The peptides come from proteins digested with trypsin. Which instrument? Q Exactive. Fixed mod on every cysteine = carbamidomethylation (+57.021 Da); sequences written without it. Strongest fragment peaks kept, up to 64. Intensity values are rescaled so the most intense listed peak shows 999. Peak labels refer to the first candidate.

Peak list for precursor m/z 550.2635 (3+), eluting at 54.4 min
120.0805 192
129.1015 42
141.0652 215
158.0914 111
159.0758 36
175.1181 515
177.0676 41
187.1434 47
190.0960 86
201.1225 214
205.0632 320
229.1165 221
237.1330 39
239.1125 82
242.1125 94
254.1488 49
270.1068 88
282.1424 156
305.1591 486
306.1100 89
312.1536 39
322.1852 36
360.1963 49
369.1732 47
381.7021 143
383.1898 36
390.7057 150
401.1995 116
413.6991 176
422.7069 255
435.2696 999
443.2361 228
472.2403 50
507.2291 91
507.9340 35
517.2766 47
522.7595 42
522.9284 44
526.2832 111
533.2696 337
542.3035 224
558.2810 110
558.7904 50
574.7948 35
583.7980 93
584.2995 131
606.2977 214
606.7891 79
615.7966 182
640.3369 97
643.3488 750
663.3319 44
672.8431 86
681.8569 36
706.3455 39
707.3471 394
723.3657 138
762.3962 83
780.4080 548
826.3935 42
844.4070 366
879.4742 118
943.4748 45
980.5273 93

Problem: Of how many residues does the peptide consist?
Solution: It has 15 residues.

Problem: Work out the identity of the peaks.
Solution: 141.07 b2-CH4SO; 158.09 y1-NH3; 175.12 y1; 177.07 a2; 205.06 b2; 242.11 b3-CH4SO; 306.11 b3; 360.20 y3; 390.71 y7-CH4SO++; 401.20 internal-TLDA; 413.70 y7-H2O++; 422.71 y7++; 443.24 y4-CH4SO; 472.24 y8++; 507.23 y4; 522.76 y9++; 526.28 y10-CH4SO++; 542.30 y5-CH4SO; 558.28 y10++; 583.80 y11-CH4SO++; 584.30 y11-CH4SO++ iso1; 606.30 y5; 606.79 y11-H2O++; 615.80 y11++; 643.35 y6-CH4SO; 663.33 y12-H2O++; 707.35 y6; 780.41 y7-CH4SO; 826.39 y7-H2O; 844.41 y7; 879.47 y8-CH4SO; 943.47 y8; 980.53 y9-CH4SO

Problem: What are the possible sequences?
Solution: M(+15.99)GTLDATVHTVM(+15.99)ANR, probability 0.99